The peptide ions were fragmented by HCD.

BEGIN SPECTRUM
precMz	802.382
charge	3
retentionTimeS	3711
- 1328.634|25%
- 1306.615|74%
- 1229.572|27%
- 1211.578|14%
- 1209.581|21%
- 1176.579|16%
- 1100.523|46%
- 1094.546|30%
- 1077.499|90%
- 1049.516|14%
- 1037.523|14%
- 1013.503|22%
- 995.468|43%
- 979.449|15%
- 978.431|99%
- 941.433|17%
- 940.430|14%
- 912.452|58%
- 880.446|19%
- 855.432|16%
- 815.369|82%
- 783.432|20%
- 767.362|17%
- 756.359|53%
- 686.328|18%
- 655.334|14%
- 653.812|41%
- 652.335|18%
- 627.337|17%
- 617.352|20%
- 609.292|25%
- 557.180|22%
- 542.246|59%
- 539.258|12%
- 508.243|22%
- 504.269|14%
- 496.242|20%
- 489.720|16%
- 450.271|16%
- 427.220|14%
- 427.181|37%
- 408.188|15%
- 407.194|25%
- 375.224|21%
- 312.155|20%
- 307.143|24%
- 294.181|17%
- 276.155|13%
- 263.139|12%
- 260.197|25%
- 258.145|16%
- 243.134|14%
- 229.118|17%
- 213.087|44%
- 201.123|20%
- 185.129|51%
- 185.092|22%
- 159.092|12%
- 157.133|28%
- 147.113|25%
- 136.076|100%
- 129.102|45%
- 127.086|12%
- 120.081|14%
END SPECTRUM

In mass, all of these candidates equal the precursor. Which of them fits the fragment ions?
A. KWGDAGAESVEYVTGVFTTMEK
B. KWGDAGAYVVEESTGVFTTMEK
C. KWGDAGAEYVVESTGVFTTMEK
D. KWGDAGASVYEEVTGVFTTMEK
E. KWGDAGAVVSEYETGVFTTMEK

Option C: KWGDAGAEYVVESTGVFTTMEK.

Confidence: 99%
Annotated peaks: 147.113 is y1 +K; 276.155 is y2 +E; 407.194 is y3 +M; 508.243 is y4 +T; 609.292 is y5 +T; 756.359 is y6 +F; 855.432 is y7 +V; 912.452 is y8 +G; 1013.503 is y9 +T; 1100.523 is y10 +S; 1229.572 is y11 +E; 1328.634 is y12 +V; 686.328 is b7; 815.369 is b8 +E; 408.188 is b8(2+); 978.431 is b9 +Y; 489.720 is b9(2+); 1077.499 is b10 +V; 539.258 is b10(2+); 1176.579 is b11 +V; 129.102 is y1-H2O; 258.145 is y2-H2O; 201.123 is int(VE-CO); 229.118 is int(VE); 263.139 is int(YV); 120.081 is imm(F); 136.076 is imm(Y); 159.092 is imm(W)